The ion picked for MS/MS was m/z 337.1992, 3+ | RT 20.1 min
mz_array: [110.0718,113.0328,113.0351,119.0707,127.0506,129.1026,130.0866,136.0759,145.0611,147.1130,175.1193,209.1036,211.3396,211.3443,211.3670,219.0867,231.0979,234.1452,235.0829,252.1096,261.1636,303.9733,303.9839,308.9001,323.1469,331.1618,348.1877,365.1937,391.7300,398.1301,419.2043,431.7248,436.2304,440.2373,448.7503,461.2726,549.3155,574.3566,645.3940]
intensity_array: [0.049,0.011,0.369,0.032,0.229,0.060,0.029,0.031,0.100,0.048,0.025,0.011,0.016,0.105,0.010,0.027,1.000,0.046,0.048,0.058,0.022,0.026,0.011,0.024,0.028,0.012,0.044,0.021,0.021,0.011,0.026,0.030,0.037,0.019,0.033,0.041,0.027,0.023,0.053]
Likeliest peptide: INHALLNSK
ID confidence: near certain
Other candidates: none found
Mods: none
Elemental formula: C44H76N14O13
Calculated mass: 1008.5716 Da
Mass error: +4.1 ppm
Share of listed intensity explained: 21%
Bonds covered: 8 of 8
Source protein: Unconventional myosin-IXa (Myo9a, Q8C170)
Measured neutral mass: 1008.576 Da
Stretches of unproven order: none
Fragment assignments:
mz,ion
129.1026,y1-H2O
645.3940,y6
110.0718,H immonium
147.1130,y1
234.1452,y2
348.1877,y3
461.2726,y4
436.2304,b4
448.7503,y8^2
130.0866,y1-NH3
549.3155,b5
419.2043,b4-NH3
574.3566,y5
365.1937,b3
391.7300,y7^2
440.2373,y8-NH3^2
331.1618,y3-NH3

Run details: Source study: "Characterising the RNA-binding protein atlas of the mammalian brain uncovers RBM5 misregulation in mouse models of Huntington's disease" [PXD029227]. This sample is of Mus musculus origin. Sample conditions: material: brain hemisphere dissociated cells; genotype: wild type (R6/2 littermate); treatment: UV cross-linked (254 nm); extract: oligo(dT) pull-down of RNA-bound peptides; method: Q Exactive HF, C18 nanoLC, DDA. The digesting enzyme was trypsin. Frag. method: HCD.